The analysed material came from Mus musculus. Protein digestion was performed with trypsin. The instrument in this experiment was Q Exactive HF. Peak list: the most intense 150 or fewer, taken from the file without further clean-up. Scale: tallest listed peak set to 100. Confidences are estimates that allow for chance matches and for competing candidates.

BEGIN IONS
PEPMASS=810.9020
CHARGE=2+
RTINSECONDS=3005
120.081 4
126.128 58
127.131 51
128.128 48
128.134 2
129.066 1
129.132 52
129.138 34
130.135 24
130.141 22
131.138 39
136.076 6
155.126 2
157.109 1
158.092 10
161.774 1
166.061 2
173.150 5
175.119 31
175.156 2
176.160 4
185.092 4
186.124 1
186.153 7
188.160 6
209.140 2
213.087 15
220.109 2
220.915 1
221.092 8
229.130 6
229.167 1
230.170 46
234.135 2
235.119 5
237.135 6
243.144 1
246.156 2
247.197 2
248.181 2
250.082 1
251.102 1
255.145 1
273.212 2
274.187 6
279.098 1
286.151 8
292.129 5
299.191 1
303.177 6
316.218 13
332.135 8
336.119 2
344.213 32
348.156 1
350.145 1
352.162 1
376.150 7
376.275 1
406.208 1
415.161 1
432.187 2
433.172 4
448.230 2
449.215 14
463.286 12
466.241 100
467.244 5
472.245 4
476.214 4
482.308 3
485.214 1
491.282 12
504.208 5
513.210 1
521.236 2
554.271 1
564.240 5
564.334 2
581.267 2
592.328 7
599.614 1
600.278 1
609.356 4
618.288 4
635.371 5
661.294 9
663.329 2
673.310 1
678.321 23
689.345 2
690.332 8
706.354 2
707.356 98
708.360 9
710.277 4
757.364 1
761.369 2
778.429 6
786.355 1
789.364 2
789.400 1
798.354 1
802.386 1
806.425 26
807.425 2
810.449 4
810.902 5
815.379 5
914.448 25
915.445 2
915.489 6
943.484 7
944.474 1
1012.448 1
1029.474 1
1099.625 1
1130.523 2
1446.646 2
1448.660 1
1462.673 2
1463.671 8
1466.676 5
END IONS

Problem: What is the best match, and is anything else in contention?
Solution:
1) (tmt)-NFTDVHPDYGAR - near certain

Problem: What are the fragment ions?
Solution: 120.081 = immonium F | 126.128 = reporter | 127.131 = reporter | 128.128 = reporter | 128.134 = reporter | 129.066 = int(GA) | 129.132 = reporter | 129.138 = reporter | 130.135 = reporter | 130.141 = reporter | 131.138 = reporter | 136.076 = immonium Y | 157.109 = y1-18 | 158.092 = y1-17 | 175.119 = y1 | 185.092 = int(PD-28) | 209.140 = int(VH-28) | 213.087 = int(PD) | 221.092 = int(YG) | 229.130 = y2-17 | 230.170 = tag ion | 235.119 = int(HP) | 237.135 = int(VH) | 246.156 = y2 | 251.102 = int(DY-28) | 279.098 = int(DY) | 286.151 = y3-17 | 292.129 = int(YGA) | 303.177 = y3 | 316.218 = a1 | 336.119 = int(DYG) | 344.213 = b1 | 350.145 = int(HPD) | 352.162 = int(DVH) | 376.150 = int(PDY) | 433.172 = int(PDYG) | 448.230 = y4-18 | 449.215 = y4-17 | 463.286 = a2 | 466.241 = y4 | 467.244 = y4 M+1 | 472.245 = b6^2+ | 491.282 = b2 | 504.208 = int(PDYGA) | 513.210 = int(HPDY) | 564.240 = y5-17 | 564.334 = a3 | 581.267 = y5 | 592.328 = b3 | 661.294 = y6-17 | 678.321 = y6 | 689.345 = b4-18 | 690.332 = b4-17 | 707.356 = b4 | 708.360 = b4 M+1 | 778.429 = a5 | 789.400 = b5-17 | 798.354 = y7-17 | 802.386 = prec-17^2+ | 806.425 = b5 | 807.425 = b5 M+1 | 810.902 = prec^2+ | 815.379 = y7 | 914.448 = y8 | 915.445 = y8 M+1 | 915.489 = a6 | 943.484 = b6 | 1012.448 = y9-17 | 1029.474 = y9 | 1130.523 = y10